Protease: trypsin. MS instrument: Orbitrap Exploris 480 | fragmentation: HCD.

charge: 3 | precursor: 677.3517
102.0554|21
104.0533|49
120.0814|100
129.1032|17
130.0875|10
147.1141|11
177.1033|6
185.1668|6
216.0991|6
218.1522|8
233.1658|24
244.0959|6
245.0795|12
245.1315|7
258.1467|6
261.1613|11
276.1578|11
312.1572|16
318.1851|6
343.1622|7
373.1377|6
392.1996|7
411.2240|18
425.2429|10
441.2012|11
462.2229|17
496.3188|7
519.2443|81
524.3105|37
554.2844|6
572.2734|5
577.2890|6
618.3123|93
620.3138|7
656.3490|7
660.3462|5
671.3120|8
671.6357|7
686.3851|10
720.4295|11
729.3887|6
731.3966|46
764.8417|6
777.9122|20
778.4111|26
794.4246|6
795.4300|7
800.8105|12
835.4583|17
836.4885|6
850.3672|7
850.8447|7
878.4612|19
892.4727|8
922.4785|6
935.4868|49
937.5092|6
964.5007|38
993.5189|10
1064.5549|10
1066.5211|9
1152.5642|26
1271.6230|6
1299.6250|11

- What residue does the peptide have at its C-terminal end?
  Lysine, i.e. K.

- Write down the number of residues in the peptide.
  The peptide is 19 residues long.

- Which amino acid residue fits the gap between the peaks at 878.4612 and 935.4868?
  A residue mass of 57.0215, that of glycine (G), matches the observed gap of 57.0256.

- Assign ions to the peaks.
  y1 +K 147.1141
y2 +E 276.1578
y4 +GE 462.2229
y5 +G 519.2443
y6 +V 618.3123
y7 +I 731.3966
y8 +F 878.4612
y9 +G 935.4868
y10 +M 1066.5211
b4 425.2429
b5 +V 524.3105
b7 +PV 720.4295
b8 +D 835.4583
b9 +E 964.5007
b11 +MG 1152.5642
b12 +F 1299.6250
y1-H2O 129.1032
y1-NH3 130.0875
y2-H2O 258.1467
a5 496.3188
int(FI-CO) 233.1658
int(GGE) 244.0959
int(DE) 245.0795
int(FI) 261.1613
int(PVD) 312.1572
int(GFI) 318.1851
int(VGGE) 343.1622
int(GGEE) 373.1377
int(PVDV) 411.2240
int(PVDE) 441.2012
immonium E 102.0554
immonium M 104.0533
immonium F 120.0814

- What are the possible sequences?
  - LPVDVPVDEMGFIVGGEEK	very likely, 90%

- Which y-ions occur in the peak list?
  y1, y2, y4, y5, y6, y7, y8, y9 and y10.